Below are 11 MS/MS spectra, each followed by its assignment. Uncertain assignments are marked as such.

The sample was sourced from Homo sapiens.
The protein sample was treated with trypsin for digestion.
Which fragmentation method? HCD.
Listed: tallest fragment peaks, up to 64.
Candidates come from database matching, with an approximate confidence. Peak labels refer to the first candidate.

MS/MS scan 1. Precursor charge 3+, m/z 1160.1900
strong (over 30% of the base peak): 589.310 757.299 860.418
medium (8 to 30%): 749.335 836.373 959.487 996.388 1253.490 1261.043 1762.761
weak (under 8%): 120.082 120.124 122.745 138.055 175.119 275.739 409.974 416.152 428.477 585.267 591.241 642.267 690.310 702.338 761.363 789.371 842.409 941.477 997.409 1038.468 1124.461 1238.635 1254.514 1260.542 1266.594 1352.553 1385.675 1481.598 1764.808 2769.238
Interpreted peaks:
ion	m/z
y1	175.12
y5	589.31
y6	749.34
y7	836.37
y8	996.39
y9	1124.46
y10	1253.49
y11	1352.55
y12	1481.60
y15	1762.76
b7	690.31
b8	789.37
b9	860.42
b10	959.49
b9-H2O	842.41
b10-H2O	941.48
int. PEETGQ	642.27
What it could be:
1. VSGISMDVAVPEETGQDPALEVEQC[+57.0215]SC[+57.0215]PPGYR at M+1 (0.55)
2. VSGISMDVAVPEETGQ[+0.9840]DPALEVEQC[+57.0215]SC[+57.0215]PPGYR (0.30)
Precursor neutral mass: 3477.548 Da (M+1 peak)

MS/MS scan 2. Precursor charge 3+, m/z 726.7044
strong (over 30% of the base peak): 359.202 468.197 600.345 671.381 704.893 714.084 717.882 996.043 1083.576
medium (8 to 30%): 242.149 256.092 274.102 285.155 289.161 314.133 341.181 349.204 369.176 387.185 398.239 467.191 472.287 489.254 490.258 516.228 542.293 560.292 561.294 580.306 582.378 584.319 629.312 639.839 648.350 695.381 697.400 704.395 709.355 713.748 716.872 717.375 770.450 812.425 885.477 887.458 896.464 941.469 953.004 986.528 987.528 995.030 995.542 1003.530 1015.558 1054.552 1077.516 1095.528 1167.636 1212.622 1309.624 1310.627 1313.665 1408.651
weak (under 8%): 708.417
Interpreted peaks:
ion	m/z
y3	359.20
y4	472.29
y5	600.35
y6	671.38
y7	770.45
y8	885.48
y9	986.53
y10	1083.58
y10^2+	542.29
y11	1212.62
y12	1313.67
y16^2+	896.46
y17^2+	953.00
y18^2+	1003.53
b2	274.10
b3	387.19
b4	516.23
b5	629.31
b9	1095.53
b12	1408.65
y16-H2O^2+	887.46
b2-H2O	256.09
b3-H2O	369.18
b9-H2O	1077.52
int. PTD	314.13
y9 13C	987.53
What it could be:
1. [+43.0058]-ETIELVHTEPTDVAQLPSR (0.99)
Mass error: -2.3 ppm
Precursor neutral mass: 2177.091 Da

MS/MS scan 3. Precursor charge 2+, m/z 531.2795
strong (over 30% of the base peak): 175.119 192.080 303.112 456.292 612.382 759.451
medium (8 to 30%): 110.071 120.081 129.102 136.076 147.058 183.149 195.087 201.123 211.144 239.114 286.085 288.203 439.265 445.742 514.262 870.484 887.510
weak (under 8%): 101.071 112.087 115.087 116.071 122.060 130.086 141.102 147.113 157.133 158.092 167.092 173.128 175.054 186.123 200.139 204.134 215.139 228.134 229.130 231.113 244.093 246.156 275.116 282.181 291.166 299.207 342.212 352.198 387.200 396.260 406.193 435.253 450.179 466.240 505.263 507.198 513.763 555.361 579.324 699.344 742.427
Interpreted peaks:
ion	m/z
y1	175.12
y2	246.16
y4	456.29
y5	555.36
y6	612.38
y7	759.45
y8	887.51
b1	175.05
b2	303.11
b3	450.18
b4	507.20
y1-NH3	158.09
y2-NH3	229.13
y3-NH3	342.21
y4-NH3	439.27
y7-NH3	742.43
y8-NH3	870.48
b2-NH3	286.09
a1	147.06
a2	275.12
int. PL-CO	183.15
int. PL	211.14
int. PLA	282.18
imm. Q	101.07
imm. R-NH3	112.09
imm. F	120.08
What it could be:
1. [+43.0058]-MQFGVPLAR (0.99)
Mass error: -4.1 ppm
Precursor neutral mass: 1060.544 Da

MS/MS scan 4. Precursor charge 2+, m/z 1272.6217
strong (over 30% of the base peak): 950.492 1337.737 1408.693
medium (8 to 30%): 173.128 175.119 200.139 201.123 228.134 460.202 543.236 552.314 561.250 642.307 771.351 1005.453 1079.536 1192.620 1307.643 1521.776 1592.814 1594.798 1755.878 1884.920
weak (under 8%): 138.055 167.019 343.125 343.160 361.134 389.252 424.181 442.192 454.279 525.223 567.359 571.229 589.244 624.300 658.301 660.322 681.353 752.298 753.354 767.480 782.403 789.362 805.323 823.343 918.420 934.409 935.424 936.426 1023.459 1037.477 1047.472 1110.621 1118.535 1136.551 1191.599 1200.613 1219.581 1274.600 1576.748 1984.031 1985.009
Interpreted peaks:
ion	m/z
y1	175.12
y3	389.25
y4	552.31
y5	681.35
y6	782.40
y8	950.49
y9	1079.54
y10	1192.62
y11	1307.64
y12	1408.69
y13	1521.78
y14	1592.81
y15	1755.88
y16	1884.92
b2	201.12
b5	460.20
b6	561.25
b7	660.32
b8	789.36
b10	1023.46
b11	1136.55
b5-H2O	442.19
b6-H2O	543.24
b7-H2O	642.31
b8-H2O	771.35
b9-H2O	934.41
b10-H2O	1005.45
b11-H2O	1118.54
b12-H2O	1219.58
b15-H2O	1576.75
a2	173.13
int. SGN[+0.9840]T	361.13
What it could be:
1. TVSGN[+0.9840]TVEYALTDLEPATEYTLR (0.99)
Mass error: +0.4 ppm
Precursor neutral mass: 2543.229 Da

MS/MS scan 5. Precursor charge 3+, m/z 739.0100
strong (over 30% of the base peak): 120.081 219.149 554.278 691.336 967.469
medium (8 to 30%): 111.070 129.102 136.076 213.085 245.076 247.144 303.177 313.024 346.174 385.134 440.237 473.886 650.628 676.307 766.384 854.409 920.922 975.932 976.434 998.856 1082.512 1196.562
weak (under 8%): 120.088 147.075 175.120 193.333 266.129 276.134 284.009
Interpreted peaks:
ion	m/z
y1	175.12
y2	303.18
y3	440.24
y4	554.28
y5	691.34
y5^2+	346.17
y6	854.41
y7	967.47
y8	1082.51
y9	1196.56
y15^2+	920.92
b2	247.14
y16-H2O^2+	975.93
y16-NH3^2+	976.43
a2	219.15
int. DE	245.08
int. FQ	276.13
imm. F	120.08
imm. Y	136.08
What it could be:
1. VFQGTDEQ[+0.9840]LNDLYHNHQR (0.80)
2. VFQGTDEQLN[+0.9840]DLYHNHQR (0.15)
3. VFQ[+0.9840]GTDEQLNDLYHNHQR (0.05)
Precursor neutral mass: 2214.008 Da

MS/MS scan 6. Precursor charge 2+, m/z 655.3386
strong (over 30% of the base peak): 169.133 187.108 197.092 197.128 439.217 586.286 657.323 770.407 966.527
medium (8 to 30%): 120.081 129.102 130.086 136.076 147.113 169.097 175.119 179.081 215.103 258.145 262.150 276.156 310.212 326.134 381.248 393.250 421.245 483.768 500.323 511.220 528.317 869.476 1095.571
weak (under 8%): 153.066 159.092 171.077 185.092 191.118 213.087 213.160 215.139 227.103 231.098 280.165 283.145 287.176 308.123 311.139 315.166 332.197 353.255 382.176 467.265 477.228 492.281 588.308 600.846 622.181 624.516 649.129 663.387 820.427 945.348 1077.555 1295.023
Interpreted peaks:
ion	m/z
y1	147.11
y2	276.16
y3	439.22
y4	586.29
y5	657.32
y6	770.41
y7	869.48
y8	966.53
y8^2+	483.77
y9	1095.57
b2	215.10
y1-H2O	129.10
y1-NH3	130.09
y2-H2O	258.15
y9-H2O	1077.56
b2-H2O	197.09
b3-H2O	326.13
a2	187.11
int. PV-CO	169.13
int. PV	197.13
int. TE-H2O	213.09
int. VI	213.16
int. EP	227.10
int. TE	231.10
int. FY-CO	283.15
int. PVI	310.21
int. FY	311.14
int. IAF	332.20
int. PVIA	381.25
int. AFY	382.18
int. AFYE	511.22
int. PVIAF	528.32
imm. F	120.08
imm. Y	136.08
What it could be:
1. [+42.0106]-ATEPVIAFYEK (0.99)
Mass error: +1.9 ppm
Precursor neutral mass: 1308.663 Da

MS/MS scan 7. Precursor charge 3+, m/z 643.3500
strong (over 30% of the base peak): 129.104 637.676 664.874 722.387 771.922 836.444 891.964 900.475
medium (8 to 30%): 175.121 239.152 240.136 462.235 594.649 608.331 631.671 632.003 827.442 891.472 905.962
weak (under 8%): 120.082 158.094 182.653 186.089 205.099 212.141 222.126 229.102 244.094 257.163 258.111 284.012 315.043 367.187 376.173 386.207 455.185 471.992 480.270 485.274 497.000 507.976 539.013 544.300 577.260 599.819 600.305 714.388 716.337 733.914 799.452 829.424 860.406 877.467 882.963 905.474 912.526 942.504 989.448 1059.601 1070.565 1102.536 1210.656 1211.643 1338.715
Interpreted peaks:
ion	m/z
y1	175.12
y4	462.24
y5	577.26
y6^2+	367.19
y8^2+	480.27
y9^2+	544.30
y10^2+	608.33
y11^2+	664.87
y12^2+	722.39
y13^2+	771.92
y14^2+	836.44
y15^2+	900.48
b2	257.16
b3	386.21
b4	485.27
b5	600.31
b12^2+	733.91
b15^2+	877.47
y1-NH3	158.09
y6-NH3	716.34
y7-NH3	829.42
y8-NH3	942.50
y9-NH3	1070.57
y10-NH3^2+	599.82
y14-H2O^2+	827.44
y15-H2O^2+	891.47
y15-NH3^2+	891.96
b2-H2O	239.15
b2-NH3	240.14
b2-H2O^2+	120.08
p-NH3^3+	637.68
int. QE	258.11
What it could be:
1. KQEVDLQQLIRDSAER (0.99)
Mass error: +8.2 ppm
Precursor neutral mass: 1927.028 Da

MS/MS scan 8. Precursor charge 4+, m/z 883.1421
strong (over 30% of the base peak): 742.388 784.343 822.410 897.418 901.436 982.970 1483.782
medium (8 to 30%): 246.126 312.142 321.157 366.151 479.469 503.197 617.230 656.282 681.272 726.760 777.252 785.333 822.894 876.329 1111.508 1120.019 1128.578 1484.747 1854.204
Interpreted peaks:
ion	m/z
y5	656.28
y6	784.34
y7	897.42
y12	1483.78
y12^2+	742.39
y13^2+	822.41
y15^2+	901.44
y16^2+	982.97
b4	503.20
b5	617.23
b6	777.25
b7	876.33
b13^2+	726.76
y2-NH3	321.16
What it could be:
1. SDHYNC[+57.0215]VSSGGQC[+57.0215]LYSAC[+57.0215]PIFTKIQGTC[+57.0215]YR (0.90)
Mass error: +2.1 ppm
Precursor neutral mass: 3528.539 Da

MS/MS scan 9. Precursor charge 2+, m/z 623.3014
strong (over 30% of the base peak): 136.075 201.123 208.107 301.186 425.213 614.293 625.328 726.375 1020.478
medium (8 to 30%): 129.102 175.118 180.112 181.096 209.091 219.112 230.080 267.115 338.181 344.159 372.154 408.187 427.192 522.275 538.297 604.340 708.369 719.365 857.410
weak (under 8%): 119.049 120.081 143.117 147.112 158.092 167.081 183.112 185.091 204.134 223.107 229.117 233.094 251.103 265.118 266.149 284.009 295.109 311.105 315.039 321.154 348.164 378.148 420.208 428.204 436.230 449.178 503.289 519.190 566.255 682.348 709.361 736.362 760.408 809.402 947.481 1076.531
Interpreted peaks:
ion	m/z
y1	175.12
y2	338.18
y3	425.21
y4	538.30
y5	625.33
y6	726.38
y7	857.41
y8	1020.48
y1-NH3	158.09
y2-NH3	321.15
y3-NH3	408.19
y6-H2O	708.37
y7-H2O^2+	420.21
b2-H2O	208.11
b2-NH3	209.09
b3-NH3	372.15
p-H2O^2+	614.29
int. SI-H2O	183.11
int. SI	201.12
int. SY-CO	223.11
int. MT	233.09
int. SY	251.10
int. YM-CO	267.12
int. YM	295.11
imm. Y	136.08
What it could be:
1. QPYMTSISYR (0.90)
Mass error: +1.8 ppm
Precursor neutral mass: 1244.588 Da

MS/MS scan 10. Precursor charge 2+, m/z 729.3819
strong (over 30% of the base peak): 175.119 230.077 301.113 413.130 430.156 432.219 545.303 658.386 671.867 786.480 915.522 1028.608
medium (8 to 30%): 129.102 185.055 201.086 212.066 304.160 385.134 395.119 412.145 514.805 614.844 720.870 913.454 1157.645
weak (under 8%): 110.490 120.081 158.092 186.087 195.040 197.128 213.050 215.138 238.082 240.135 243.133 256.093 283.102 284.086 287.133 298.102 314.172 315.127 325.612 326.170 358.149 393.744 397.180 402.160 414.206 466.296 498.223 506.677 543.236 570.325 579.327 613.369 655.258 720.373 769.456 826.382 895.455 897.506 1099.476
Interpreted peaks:
ion	m/z
y1	175.12
y2	304.16
y3	432.22
y4	545.30
y5	658.39
y6	786.48
y6^2+	393.74
y7	915.52
y8	1028.61
y8^2+	514.81
y9	1157.65
y9^2+	579.33
y10^2+	614.84
y11^2+	671.87
b2	230.08
b3	301.11
b4	430.16
b5	543.24
b8	913.45
y1-NH3	158.09
y2-NH3	287.13
y3-H2O	414.21
y6-NH3	769.46
y7-H2O	897.51
y9-H2O^2+	570.33
b2-H2O	212.07
b2-NH3	213.05
b3-H2O	283.10
b3-NH3	284.09
b4-H2O	412.15
b4-NH3	413.13
b6-NH3	655.26
b8-H2O	895.46
a4	402.16
p-H2O^2+	720.37
p-NH3^2+	720.87
int. NA	186.09
int. AE	201.09
int. EL-CO	215.14
int. EL	243.13
int. AEL	314.17
int. NAE	315.13
What it could be:
1. DNAELEKLIQER (0.99)
Mass error: -2.0 ppm
Precursor neutral mass: 1456.749 Da

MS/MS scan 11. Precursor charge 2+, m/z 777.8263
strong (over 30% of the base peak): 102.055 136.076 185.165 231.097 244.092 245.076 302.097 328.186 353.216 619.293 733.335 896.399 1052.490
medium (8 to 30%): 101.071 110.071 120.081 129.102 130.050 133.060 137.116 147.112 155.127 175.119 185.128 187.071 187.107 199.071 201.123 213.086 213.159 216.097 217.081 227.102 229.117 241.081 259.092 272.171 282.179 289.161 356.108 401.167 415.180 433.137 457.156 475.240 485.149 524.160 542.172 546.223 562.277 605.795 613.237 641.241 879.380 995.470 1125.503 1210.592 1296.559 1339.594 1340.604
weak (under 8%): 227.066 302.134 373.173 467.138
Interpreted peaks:
ion	m/z
y1	175.12
y3	289.16
y4	475.24
y5	562.28
y6	619.29
y7	733.34
y8	896.40
y9	995.47
y10	1052.49
y12	1296.56
b2	259.09
y8-NH3	879.38
b2-H2O	241.08
b3-H2O	356.11
b4-H2O	485.15
b5-H2O	542.17
b6-H2O	641.24
a1	102.06
a2	231.10
int. EG	187.07
int. EN[+0.9840]-CO	217.08
int. EN[+0.9840]-H2O	227.07
int. EN[+0.9840]	245.08
int. N[+0.9840]EG	302.10
int. N[+0.9840]EGV	401.17
imm. Y	136.08
What it could be:
1. EEN[+0.9840]EGVYNGSWGGR (0.99)
Mass error: -0.1 ppm
Precursor neutral mass: 1553.638 Da